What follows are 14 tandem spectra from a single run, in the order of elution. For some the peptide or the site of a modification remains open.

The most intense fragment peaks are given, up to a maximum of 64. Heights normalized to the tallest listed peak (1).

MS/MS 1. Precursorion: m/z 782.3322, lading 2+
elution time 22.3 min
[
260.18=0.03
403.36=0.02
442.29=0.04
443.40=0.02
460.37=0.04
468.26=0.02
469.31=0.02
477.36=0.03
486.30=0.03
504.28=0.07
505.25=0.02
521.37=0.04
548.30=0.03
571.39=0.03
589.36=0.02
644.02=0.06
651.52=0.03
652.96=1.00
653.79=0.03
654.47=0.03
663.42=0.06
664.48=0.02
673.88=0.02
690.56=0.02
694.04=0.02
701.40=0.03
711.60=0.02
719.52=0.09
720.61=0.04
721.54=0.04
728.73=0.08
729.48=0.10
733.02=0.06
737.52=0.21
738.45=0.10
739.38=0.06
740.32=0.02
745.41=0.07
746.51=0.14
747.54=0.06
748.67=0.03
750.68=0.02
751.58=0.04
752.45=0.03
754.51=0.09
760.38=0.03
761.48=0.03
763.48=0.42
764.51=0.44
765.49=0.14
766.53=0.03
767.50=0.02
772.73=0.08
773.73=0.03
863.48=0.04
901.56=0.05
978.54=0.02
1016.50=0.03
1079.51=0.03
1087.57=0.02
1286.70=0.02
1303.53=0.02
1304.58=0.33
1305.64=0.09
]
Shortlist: {"VC(cam)PQTDAEN(deam)ATDNK": 0.99}
Fragment matches: 477.36 is y4+, 548.30 is y5+, 663.42 is y6+, 863.48 is y8+, 978.54 is y9+, 1079.51 is y10+, 1304.58 is y12+, 652.96 is y12++, 733.02 is y13++, 260.18 is b2+, 701.40 is b6+, 901.56 is b8+, 1016.50 is b9+, 1087.57 is b10+, 1303.53 is b12+, 460.37 is y4-NH3+, 468.26 is b4-NH3+, 754.51 is b7-H2O+, 664.48 is y6+ 13C, 1305.64 is y12+ 13C

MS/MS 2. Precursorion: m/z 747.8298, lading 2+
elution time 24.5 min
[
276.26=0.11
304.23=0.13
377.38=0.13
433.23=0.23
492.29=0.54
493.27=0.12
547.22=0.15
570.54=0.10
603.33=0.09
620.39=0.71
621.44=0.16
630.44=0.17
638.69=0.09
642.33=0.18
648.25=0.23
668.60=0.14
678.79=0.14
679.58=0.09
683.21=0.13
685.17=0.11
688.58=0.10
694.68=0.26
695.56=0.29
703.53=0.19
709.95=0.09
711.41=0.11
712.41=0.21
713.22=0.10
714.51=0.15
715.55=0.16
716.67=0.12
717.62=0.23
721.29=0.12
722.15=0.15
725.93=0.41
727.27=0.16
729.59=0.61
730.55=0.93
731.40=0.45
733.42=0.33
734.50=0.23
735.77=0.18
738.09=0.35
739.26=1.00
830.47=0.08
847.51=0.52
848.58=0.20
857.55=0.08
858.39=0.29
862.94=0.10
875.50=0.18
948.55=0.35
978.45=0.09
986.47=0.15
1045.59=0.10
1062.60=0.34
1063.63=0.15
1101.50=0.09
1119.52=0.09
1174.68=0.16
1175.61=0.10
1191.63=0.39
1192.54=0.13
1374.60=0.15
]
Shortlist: {"C(pam)EENTNLQDTTR": 0.75}
Fragment matches: 276.26 is y2+, 377.38 is y3+, 492.29 is y4+, 620.39 is y5+, 733.42 is y6+, 847.51 is y7+, 948.55 is y8+, 1062.60 is y9+, 1191.63 is y10+, 304.23 is b2+, 433.23 is b3+, 547.22 is b4+, 648.25 is b5+, 875.50 is b7+, 603.33 is y5-NH3+, 830.47 is y7-NH3+, 1045.59 is y9-NH3+, 858.39 is b7-NH3+, 986.47 is b8-NH3+, 1101.50 is b9-NH3+, 739.26 is prec-H2O++, 493.27 is y4+ 13C, 621.44 is y5+ 13C, 848.58 is y7+ 13C, 1063.63 is y9+ 13C, 1192.54 is y10+ 13C

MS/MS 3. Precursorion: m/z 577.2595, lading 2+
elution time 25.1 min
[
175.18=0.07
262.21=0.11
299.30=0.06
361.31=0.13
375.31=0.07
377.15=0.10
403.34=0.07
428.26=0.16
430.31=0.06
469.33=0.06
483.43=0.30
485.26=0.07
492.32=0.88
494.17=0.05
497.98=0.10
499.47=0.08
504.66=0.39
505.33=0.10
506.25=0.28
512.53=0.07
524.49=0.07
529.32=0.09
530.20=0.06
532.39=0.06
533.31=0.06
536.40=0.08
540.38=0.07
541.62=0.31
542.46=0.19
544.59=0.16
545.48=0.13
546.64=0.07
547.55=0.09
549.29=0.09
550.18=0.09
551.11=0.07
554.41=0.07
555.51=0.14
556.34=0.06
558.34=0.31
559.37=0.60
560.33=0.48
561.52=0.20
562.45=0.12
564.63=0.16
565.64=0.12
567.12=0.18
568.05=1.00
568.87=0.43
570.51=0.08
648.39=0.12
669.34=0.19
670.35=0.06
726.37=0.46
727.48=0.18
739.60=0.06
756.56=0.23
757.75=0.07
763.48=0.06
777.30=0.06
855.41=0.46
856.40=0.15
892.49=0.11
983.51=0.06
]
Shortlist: {"GLQEGYEN(deam)SR": 0.99}
Fragment matches: 175.18 is y1+, 262.21 is y2+, 377.15 is y3+, 506.25 is y4+, 669.34 is y5+, 726.37 is y6+, 855.41 is y7+, 983.51 is y8+, 492.32 is y8++, 299.30 is b3+, 428.26 is b4+, 485.26 is b5+, 648.39 is b6+, 777.30 is b7+, 892.49 is b8+, 483.43 is y8-H2O++, 568.05 is prec-H2O++, 670.35 is y5+ 13C, 727.48 is y6+ 13C, 856.40 is y7+ 13C

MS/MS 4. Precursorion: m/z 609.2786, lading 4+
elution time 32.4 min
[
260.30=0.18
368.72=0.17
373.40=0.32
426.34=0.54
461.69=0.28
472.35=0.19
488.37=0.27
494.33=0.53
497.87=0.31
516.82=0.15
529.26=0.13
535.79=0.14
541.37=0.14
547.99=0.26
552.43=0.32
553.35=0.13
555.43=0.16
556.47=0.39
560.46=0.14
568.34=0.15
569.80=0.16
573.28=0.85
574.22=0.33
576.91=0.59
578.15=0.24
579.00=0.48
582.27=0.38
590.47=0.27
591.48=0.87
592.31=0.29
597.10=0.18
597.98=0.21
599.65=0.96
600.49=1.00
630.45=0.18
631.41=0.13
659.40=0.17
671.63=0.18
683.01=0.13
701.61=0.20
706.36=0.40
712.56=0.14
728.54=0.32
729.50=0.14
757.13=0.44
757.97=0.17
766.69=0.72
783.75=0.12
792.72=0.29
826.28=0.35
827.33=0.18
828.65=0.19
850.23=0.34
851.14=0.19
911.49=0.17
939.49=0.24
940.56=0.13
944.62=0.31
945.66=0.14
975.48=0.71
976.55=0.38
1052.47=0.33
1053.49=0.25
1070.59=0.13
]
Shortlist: {"HYQAVHDAGN(deam)DSGHGGEAGLALTR": 0.85}
Fragment matches: 573.28 is y5+, 630.45 is y6+, 701.61 is y7+, 944.62 is y10+, 541.37 is y11++, 569.80 is y12++, 728.54 is y15++, 757.13 is y16++, 792.72 is y17++, 850.23 is y18++, 766.69 is y23+++, 368.72 is b6++, 426.34 is b7++, 547.99 is b10++, 497.87 is b14+++, 516.82 is b15+++, 535.79 is b16+++, 579.00 is b17+++, 683.01 is b21+++, 555.43 is y5-H2O+, 574.22 is y5+ 13C, 945.66 is y10+ 13C

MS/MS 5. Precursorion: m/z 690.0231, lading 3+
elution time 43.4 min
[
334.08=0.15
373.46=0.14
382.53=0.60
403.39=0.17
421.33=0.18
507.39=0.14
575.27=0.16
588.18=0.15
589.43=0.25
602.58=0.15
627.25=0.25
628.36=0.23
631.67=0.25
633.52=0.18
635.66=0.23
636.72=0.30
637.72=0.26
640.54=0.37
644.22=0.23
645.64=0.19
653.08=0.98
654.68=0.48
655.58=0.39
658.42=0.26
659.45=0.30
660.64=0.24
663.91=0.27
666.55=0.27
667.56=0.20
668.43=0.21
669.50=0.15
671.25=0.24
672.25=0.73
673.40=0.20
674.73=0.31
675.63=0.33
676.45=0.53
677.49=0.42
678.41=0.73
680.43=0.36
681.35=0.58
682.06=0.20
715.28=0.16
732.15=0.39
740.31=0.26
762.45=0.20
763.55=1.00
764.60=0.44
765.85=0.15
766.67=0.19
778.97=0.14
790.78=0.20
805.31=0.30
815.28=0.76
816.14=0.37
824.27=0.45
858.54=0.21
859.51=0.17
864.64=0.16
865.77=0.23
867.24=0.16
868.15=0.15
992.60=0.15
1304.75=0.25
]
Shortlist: {"FSVSPASPSSQQTPPPVTPR isolated at M+1": 0.90}
Fragment matches: 373.46 is y3+, 666.55 is y6+, 763.55 is y7+, 382.53 is y7++, 864.64 is y8+, 992.60 is y9+, 740.31 is y14++, 824.27 is y16++, 421.33 is b4+, 589.43 is b6+, 676.45 is b7+, 602.58 is b12++, 1304.75 is b13+, 653.08 is b13++, 766.67 is y15-H2O++, 403.39 is b4-H2O+, 658.42 is b7-H2O+, 334.08 is b3+ or y6++, 764.60 is y7+ 13C

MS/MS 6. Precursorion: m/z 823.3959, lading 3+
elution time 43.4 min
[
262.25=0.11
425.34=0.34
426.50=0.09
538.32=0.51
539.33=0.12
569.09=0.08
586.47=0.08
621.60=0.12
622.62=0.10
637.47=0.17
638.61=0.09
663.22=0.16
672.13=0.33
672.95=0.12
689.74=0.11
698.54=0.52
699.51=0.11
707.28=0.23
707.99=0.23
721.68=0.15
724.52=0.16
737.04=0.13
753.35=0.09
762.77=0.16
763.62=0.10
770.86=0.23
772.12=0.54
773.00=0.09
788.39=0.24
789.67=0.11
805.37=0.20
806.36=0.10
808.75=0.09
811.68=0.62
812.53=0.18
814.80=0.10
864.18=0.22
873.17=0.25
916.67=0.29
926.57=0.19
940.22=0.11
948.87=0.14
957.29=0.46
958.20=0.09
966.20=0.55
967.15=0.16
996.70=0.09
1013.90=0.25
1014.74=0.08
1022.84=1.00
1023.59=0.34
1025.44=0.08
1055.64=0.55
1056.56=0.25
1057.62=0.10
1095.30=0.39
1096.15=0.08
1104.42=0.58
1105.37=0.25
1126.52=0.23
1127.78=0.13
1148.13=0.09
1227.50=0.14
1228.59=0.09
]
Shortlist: {"ERPAPAVSSTC(pam)ATAEDSSVLYSR": 0.70}
Fragment matches: 262.25 is y2+, 425.34 is y3+, 538.32 is y4+, 637.47 is y5+, 724.52 is y6+, 811.68 is y7+, 926.57 is y8+, 1055.64 is y9+, 1126.52 is y10+, 1227.50 is y11+, 737.04 is y13++, 721.68 is b7+, 996.70 is b10+, 621.60 is b12++, 672.13 is b13++, 772.12 is b15++, 873.17 is b17++, 916.67 is b18++, 966.20 is b19++, 1022.84 is b20++, 1104.42 is b21++, 698.54 is b14-H2O++, 864.18 is b17-H2O++, 957.29 is b19-H2O++, 1095.30 is b21-H2O++, 426.50 is y3+ 13C, 539.33 is y4+ 13C, 638.61 is y5+ 13C, 812.53 is y7+ 13C, 1056.56 is y9+ 13C, 1228.59 is y11+ 13C

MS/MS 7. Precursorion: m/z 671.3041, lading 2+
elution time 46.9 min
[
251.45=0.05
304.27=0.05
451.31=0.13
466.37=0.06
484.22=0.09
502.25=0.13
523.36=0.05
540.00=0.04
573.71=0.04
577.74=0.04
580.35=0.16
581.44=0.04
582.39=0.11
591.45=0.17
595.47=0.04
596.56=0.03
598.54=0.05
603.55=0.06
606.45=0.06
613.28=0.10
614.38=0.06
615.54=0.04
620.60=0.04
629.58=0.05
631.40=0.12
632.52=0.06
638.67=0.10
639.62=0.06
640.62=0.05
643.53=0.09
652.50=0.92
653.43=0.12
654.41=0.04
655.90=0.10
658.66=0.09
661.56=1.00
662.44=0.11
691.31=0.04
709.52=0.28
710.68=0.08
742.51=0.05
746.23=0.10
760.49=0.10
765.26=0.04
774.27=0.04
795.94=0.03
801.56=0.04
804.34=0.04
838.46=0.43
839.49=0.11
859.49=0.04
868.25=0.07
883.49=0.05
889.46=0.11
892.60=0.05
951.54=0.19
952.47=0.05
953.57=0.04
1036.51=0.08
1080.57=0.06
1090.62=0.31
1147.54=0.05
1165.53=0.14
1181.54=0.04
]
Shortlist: {"GTTELEEEFER isolated at M+2": 0.99}
Fragment matches: 304.27 is y2+, 451.31 is y3+, 580.35 is y4+, 709.52 is y5+, 838.46 is y6+, 951.54 is y7+, 1080.57 is y8+, 1181.54 is y9+, 591.45 is y9++, 502.25 is b5+, 631.40 is b6+, 760.49 is b7+, 889.46 is b8+, 1036.51 is b9+, 1165.53 is b10+, 691.31 is y5-H2O+, 582.39 is y9-H2O++, 613.28 is b6-H2O+, 742.51 is b7-H2O+, 1147.54 is b10-H2O+, 661.56 is prec-H2O++, 581.44 is y4+ 13C, 632.52 is b6+ 13C, 710.68 is y5+ 13C, 839.49 is y6+ 13C, 952.47 is y7+ 13C

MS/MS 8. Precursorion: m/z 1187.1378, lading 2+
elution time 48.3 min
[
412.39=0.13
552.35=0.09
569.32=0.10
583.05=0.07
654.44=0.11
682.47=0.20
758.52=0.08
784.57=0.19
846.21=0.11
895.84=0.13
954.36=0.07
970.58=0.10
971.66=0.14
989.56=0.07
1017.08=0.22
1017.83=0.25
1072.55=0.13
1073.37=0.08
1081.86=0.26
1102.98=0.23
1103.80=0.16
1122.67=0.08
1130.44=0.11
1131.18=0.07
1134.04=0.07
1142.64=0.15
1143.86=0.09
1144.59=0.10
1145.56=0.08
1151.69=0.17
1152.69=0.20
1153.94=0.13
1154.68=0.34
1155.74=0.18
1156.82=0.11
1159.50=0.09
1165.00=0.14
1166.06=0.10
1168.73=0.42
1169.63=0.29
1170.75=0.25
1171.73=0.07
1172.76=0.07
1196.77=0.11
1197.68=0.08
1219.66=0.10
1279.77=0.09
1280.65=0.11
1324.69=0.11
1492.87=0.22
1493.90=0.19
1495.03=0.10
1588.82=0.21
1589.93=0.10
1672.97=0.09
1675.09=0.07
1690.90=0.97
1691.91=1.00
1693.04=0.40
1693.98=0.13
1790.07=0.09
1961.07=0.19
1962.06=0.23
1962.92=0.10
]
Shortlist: {"IPENEVPTPAKPVTDLTSAPAPK isolated at M+1": 0.90}
Fragment matches: 412.39 is y4+, 784.57 is y8+, 1196.77 is y12+, 1324.69 is y13+, 1492.87 is y15+, 1690.90 is y17+, 846.21 is y17++, 1790.07 is y18+, 895.84 is y18++, 1017.08 is y20++, 1081.86 is y21++, 1130.44 is y22++, 583.05 is b5+, 682.47 is b6+, 1588.82 is b15+, 1961.07 is b19+, 552.35 is y6-H2O+, 1672.97 is y17-H2O+, 1159.50 is b11-NH3+, 654.44 is a6+ or y7-NH3+, 1197.68 is y12+ 13C, 1493.90 is y15+ 13C, 1589.93 is b15+ 13C, 1691.91 is y17+ 13C, 1962.06 is b19+ 13C

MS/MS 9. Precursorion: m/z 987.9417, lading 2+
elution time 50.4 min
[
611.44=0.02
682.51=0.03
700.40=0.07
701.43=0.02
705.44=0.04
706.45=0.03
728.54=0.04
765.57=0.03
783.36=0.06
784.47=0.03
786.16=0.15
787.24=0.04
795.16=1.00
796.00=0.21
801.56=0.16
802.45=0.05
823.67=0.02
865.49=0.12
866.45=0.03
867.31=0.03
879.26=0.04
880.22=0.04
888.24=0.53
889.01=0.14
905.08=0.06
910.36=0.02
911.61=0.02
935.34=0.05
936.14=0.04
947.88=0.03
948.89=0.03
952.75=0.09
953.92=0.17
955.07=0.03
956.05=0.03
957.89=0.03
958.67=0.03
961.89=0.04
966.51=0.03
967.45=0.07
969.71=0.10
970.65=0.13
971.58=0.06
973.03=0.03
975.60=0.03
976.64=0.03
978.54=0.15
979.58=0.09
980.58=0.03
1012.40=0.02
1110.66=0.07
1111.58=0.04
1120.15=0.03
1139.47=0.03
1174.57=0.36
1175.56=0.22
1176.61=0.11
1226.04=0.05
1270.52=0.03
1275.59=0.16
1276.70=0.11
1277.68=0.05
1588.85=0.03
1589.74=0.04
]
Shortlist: {"AEWPSETPVLC(cam)QQC(cam)GGR": 0.99}
Fragment matches: 705.44 is y6+, 865.49 is y7+, 978.54 is y8+, 1174.57 is y10+, 1275.59 is y11+, 1588.85 is y14+, 795.16 is y14++, 888.24 is y15++, 952.75 is y16++, 700.40 is b6+, 801.56 is b7+, 1110.66 is b10+, 786.16 is y14-H2O++, 682.51 is b6-H2O+, 783.36 is b7-H2O+, 701.43 is b6+ 13C, 784.47 is b7-H2O+ 13C, 802.45 is b7+ 13C, 866.45 is y7+ 13C, 1111.58 is b10+ 13C, 1175.56 is y10+ 13C, 1276.70 is y11+ 13C

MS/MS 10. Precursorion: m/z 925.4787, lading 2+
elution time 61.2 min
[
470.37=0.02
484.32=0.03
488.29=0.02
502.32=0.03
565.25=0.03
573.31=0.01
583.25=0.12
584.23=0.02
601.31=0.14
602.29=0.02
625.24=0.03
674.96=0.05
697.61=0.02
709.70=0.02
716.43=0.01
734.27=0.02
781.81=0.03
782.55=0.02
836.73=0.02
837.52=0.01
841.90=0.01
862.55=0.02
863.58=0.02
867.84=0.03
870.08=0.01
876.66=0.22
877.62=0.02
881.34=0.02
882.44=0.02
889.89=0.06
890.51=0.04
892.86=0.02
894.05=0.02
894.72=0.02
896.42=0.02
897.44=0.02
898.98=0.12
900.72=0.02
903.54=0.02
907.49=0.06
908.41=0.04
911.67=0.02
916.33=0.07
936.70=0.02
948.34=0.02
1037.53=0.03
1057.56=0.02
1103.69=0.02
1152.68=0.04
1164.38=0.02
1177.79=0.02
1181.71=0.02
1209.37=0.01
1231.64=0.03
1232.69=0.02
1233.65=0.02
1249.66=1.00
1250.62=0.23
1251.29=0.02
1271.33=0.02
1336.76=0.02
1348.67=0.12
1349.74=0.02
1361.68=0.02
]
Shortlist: {"LDSSVVPN(deam)TVTEFAITR": 0.90}
Fragment matches: 1037.53 is y9+, 1152.68 is y10+, 1249.66 is y11+, 625.24 is y11++, 1348.67 is y12+, 674.96 is y12++, 502.32 is b5+, 601.31 is b6+, 1231.64 is y11-H2O+, 484.32 is b5-H2O+, 583.25 is b6-H2O+, 584.23 is b6-H2O+ 13C, 602.29 is b6+ 13C, 1250.62 is y11+ 13C, 1349.74 is y12+ 13C

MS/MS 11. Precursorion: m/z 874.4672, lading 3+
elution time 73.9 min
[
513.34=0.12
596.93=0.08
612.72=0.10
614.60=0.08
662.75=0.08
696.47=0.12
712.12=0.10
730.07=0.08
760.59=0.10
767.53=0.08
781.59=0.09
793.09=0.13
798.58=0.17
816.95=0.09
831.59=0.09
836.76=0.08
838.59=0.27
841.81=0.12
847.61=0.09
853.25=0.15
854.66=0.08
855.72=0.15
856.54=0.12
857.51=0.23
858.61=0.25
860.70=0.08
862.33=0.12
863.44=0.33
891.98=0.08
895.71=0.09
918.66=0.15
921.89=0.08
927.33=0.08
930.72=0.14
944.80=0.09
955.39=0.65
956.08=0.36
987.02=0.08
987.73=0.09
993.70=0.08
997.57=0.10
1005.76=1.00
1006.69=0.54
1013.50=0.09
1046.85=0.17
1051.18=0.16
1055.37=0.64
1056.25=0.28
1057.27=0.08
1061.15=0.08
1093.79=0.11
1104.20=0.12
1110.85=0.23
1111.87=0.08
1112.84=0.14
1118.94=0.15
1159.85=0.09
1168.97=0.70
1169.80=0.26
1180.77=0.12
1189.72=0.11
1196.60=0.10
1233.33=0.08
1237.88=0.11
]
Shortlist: {"VWNLVTGQEIMSLGVHPNN(deam)VVSVK": 0.35, "VWNLVTGQEIMSLGVHPN(deam)NVVSVK": 0.30, "VWNLVTGQ(deam)EIMSLGVHPNNVVSVK": 0.05}
Fragment matches for the leading candidate: 760.59 is y7+, 857.51 is y8+, 1093.79 is y10+, 862.33 is y16++, 955.39 is y18++, 1005.76 is y19++, 1055.37 is y20++, 1168.97 is y22++, 513.34 is b4+ or y5-H2O+

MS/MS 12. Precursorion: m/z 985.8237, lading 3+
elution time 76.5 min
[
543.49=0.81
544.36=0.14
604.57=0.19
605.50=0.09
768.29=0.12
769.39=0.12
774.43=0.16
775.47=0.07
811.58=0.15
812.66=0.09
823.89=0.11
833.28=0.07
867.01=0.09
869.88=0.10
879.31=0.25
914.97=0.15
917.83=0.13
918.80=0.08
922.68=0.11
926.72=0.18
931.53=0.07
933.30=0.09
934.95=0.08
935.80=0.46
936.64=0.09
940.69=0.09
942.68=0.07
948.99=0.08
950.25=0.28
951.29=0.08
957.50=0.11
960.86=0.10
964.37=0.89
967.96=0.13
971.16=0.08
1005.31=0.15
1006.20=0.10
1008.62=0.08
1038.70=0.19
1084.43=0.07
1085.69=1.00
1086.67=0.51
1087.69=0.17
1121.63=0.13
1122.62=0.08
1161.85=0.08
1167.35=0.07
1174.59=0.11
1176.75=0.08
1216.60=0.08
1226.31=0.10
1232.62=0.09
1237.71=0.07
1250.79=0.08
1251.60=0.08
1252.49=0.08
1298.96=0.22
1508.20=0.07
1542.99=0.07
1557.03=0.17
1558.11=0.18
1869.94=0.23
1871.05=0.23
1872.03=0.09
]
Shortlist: {"TSLLFEDDAESGSSLFGLPPTSVPSATTK isolated at M+1": 0.60}
Fragment matches: 604.57 is y6+, 1085.69 is y11+, 543.49 is y11++, 917.83 is y19++, 1121.63 is b10+, 879.31 is b17++, 1869.94 is b18+, 935.80 is b18++, 1008.62 is y21-H2O++, 926.72 is b18-H2O++, 1167.35 is b23-H2O++, 605.50 is y6+ 13C, 1086.67 is y11+ 13C, 1122.62 is b10+ 13C, 1871.05 is b18+ 13C

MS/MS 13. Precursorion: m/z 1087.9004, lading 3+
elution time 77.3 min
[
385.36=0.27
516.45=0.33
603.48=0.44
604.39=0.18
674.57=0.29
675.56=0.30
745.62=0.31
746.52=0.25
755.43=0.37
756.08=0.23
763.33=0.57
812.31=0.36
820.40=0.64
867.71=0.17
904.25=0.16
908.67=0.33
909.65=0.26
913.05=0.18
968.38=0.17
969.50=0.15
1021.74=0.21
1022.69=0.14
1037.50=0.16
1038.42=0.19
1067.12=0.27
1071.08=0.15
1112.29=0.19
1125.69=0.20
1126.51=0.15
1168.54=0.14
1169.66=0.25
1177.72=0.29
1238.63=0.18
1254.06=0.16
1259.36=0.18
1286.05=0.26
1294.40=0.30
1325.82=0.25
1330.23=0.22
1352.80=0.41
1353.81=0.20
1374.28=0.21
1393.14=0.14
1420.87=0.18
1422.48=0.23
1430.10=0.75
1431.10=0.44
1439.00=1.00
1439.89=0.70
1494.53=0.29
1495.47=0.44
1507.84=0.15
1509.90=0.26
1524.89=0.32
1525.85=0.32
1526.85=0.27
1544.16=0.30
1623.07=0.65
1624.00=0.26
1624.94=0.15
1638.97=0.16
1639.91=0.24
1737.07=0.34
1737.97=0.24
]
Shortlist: {"TVAIPSGESQINQIALN(deam)PTGTFLYAASGNAVR": 0.60}
Fragment matches: 516.45 is y5+, 603.48 is y6+, 674.57 is y7+, 745.62 is y8+, 908.67 is y9+, 1021.74 is y10+, 1524.89 is y15+, 763.33 is y15++, 1639.91 is y16+, 820.40 is y16++, 385.36 is b4+, 755.43 is b8+, 1325.82 is b13+, 1439.00 is b14+, 1509.90 is b15+, 1623.07 is b16+, 812.31 is b16++, 1177.72 is b23++, 1259.36 is b24++, 1330.23 is b26++, 1507.84 is y15-NH3+, 1420.87 is b14-H2O+, 1112.29 is b22-H2O++, 1286.05 is b25-H2O++, 604.39 is y6+ 13C, 1022.69 is y10+ 13C, 1439.89 is b14+ 13C, 1525.85 is y15+ 13C, 1624.00 is b16+ 13C

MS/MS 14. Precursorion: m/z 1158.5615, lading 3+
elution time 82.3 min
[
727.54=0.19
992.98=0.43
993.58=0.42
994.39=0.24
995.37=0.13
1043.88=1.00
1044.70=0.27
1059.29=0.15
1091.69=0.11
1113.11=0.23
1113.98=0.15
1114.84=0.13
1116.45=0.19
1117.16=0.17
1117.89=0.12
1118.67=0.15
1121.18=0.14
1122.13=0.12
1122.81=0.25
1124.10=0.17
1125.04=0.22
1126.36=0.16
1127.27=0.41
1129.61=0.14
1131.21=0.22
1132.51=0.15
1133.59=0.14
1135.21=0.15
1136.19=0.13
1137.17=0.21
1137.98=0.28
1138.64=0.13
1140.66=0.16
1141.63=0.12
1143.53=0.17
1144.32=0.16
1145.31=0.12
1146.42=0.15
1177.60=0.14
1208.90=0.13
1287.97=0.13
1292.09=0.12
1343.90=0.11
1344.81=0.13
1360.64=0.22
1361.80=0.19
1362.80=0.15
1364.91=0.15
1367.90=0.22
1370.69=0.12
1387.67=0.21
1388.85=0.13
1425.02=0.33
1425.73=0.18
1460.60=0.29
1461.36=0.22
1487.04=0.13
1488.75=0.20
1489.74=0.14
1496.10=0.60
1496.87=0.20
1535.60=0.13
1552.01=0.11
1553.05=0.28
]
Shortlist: {"NALAIAAN(deam)C(cam)C(cam)QSITPDEFHFVADSLPLLTQR": 0.30, "NALAIAANC(cam)C(cam)Q(deam)SITPDEFHFVADSLPLLTQR": 0.25, "NALAIAANC(cam)C(cam)QSITPDEFHFVADSLPLLTQ(deam)R": 0.10, "N(deam)ALAIAANC(cam)C(cam)QSITPDEFHFVADSLPLLTQR": 0.05}
Fragment matches for the leading candidate: 727.54 is y6+, 992.98 is y17++, 1043.88 is y18++, 1143.53 is y20++, 1287.97 is y22++, 1367.90 is y23++, 1425.02 is y24++, 1460.60 is y25++, 1496.10 is y26++, 1553.05 is y27++, 1370.69 is b13-H2O+

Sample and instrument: Sample: Mus musculus. Conditions of this sample: run type: fraction series; material: brain; extract: whole proteome, in-gel tryptic digest; fraction: 3. Digest: trypsin. Instrument: LTQ Orbitrap; fragmentation: CID. Expect fragment mass errors of up to 0.5 m/z.